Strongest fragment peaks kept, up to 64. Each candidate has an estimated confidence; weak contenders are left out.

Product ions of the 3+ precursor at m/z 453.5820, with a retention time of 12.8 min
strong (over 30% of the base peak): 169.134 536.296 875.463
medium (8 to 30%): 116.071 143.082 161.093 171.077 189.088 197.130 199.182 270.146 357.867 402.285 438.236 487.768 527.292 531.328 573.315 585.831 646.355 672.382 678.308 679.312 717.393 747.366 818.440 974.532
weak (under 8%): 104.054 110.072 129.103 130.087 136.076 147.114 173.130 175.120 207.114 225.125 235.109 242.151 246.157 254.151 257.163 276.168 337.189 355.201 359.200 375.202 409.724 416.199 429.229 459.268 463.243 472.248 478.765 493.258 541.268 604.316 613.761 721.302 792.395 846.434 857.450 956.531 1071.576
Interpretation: STVPVGTADEVRK [confident]
PTMs: none | Formula: C57H99N17O21 | Calculated monoisotopic mass: 1357.7201 Da | Error: +3.0 ppm | Protein match: UDP-glucose 6-dehydrogenase (C3Y92_12650, A0A4P6I2H5) | Neutral mass: 1357.724 Da
Peak identities:
* 129.103 = y1-H2O
* 130.087 = y1-NH3
* 147.114 = y1
* 161.093 = a2
* 169.134 = internal VP-CO
* 171.077 = b2-H2O
* 189.088 = b2
* 197.130 = internal VP
* 254.151 = internal PVG
* 257.163 = y4-H2O++
* 270.146 = b3-H2O
* 355.201 = internal PVGT
* 357.867 = y10+++
* 359.200 = y6++
* 402.285 = y3
* 409.724 = y7++
* 429.229 = y8-H2O++
* 438.236 = y8++
* 478.765 = y9-H2O++
* 487.768 = y9++
* 527.292 = y10-H2O++
* 531.328 = y4
* 536.296 = y10++
* 541.268 = internal PVGTAD
* 585.831 = y11++
* 646.355 = y5
* 717.393 = y6
* 818.440 = y7
* 857.450 = y8-H2O
* 875.463 = y8
* 974.532 = y9
* 1071.576 = y10

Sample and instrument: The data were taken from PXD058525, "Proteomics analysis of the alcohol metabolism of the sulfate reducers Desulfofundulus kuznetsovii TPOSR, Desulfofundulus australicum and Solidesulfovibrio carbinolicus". Conditions of this sample: material: cells; genotype: wild type; treatment: electron donor: methanol; dose: 20 mM; medium: sulfate basal medium with cobalt and vitamin B12; time: mid-exponential phase. The peptides come from proteins digested with trypsin. Tandem mass spectra were obtained on Orbitrap Exploris 480 by means of HCD fragmentation.